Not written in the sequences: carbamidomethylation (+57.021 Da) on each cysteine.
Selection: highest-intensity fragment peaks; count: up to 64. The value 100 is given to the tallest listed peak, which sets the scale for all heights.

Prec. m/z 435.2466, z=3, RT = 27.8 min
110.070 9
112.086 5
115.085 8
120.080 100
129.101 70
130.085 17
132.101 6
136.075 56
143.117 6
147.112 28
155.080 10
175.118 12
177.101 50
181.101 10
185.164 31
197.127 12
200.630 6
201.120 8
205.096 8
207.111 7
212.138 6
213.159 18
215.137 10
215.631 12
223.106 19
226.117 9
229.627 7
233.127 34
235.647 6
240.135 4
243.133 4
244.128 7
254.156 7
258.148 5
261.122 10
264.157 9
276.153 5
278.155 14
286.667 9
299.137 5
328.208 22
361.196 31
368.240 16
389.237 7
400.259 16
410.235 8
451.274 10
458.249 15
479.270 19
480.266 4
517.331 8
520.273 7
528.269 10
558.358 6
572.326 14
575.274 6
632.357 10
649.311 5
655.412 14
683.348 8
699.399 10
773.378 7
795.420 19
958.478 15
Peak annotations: 129.101 [y1-18], 130.085 [y1-17], 136.075 [immonium Y], 147.112 [y1], 200.630 [y4^2], 215.137 [a2], 243.133 [b2], 699.399 [y7], 773.378 [b7-18]
Peptide candidates:
* ELAYKGEIPGVK: strong, 90%
Chemical formula: C60H98N14O18
Theoretical neutral mass: 1302.7184 Da
Error: -0.3 ppm
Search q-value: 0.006
Residues the ladder does not order: E1-L2, A3-K5, G6-I8, P9-V11

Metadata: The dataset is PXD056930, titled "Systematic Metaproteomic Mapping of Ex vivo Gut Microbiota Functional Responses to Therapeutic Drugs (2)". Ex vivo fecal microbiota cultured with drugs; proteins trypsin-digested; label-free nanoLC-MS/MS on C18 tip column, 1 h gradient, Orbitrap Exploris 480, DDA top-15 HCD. Conditions of this sample: organism: human gut metagenome; material: feces (ex vivo cultured gut microbiota). The digest was prepared with trypsin. Instrument: Orbitrap Exploris 480; fragmentation: HCD.